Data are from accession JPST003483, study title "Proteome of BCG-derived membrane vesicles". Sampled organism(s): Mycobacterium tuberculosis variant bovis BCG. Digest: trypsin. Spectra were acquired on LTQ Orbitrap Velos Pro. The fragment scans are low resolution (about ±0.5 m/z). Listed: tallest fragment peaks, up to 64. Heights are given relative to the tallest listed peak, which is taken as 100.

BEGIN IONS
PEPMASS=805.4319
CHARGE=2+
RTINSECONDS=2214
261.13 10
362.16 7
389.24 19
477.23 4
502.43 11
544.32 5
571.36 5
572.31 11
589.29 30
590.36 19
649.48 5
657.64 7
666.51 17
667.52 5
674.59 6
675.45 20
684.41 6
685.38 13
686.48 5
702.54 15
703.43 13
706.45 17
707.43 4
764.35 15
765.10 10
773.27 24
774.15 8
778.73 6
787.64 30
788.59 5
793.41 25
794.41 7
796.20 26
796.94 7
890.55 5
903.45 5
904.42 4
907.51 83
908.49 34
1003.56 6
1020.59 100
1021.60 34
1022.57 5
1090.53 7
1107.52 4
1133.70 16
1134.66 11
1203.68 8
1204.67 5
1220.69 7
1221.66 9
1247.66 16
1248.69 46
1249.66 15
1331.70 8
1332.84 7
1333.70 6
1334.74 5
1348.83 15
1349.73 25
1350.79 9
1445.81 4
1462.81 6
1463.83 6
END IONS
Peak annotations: 389.24 [y3] | 502.43 [y4] | 649.48 [y5] | 706.45 [y6] | 793.41 [y7] | 907.51 [y8] | 1020.59 [y9] | 1133.70 [y10] | 1248.69 [y11] | 1349.73 [y12] | 1462.81 [y13] | 261.13 [b2] | 362.16 [b3] | 477.23 [b4] | 703.43 [b6] | 904.42 [b8] | 1221.66 [b11] | 1334.74 [b12] | 1463.83 [b13] | 890.55 [y8-NH3] | 1003.56 [y9-NH3] | 1331.70 [y12-H2O] | 666.51 [y12-H2O++] | 572.31 [b5-H2O] | 685.38 [b6-H2O] | 1090.53 [b10-H2O] | 1203.68 [b11-H2O] | 675.45 [y12++ or a6] | 796.20 [precursor-H2O++] | 707.43 [y6 iso1] | 794.41 [y7 iso1] | 908.49 [y8 iso1] | 1021.60 [y9 iso1] | 1134.66 [y10 iso1] | 1249.66 [y11 iso1] | 1332.84 [y12-H2O iso1] | 1350.79 [y12 iso1]
Proposed sequence: M[Oxidation]LTN[Deamidated]LINSGFILEK (80%) / M[Oxidation]LTNLINSGFILEK with an M+1 precursor (10%) / M[Oxidation]LTNLIN[Deamidated]SGFILEK (5%)
Source protein: Glutamine synthetase (glnA1, P9WN39)
Protein positions: 202-215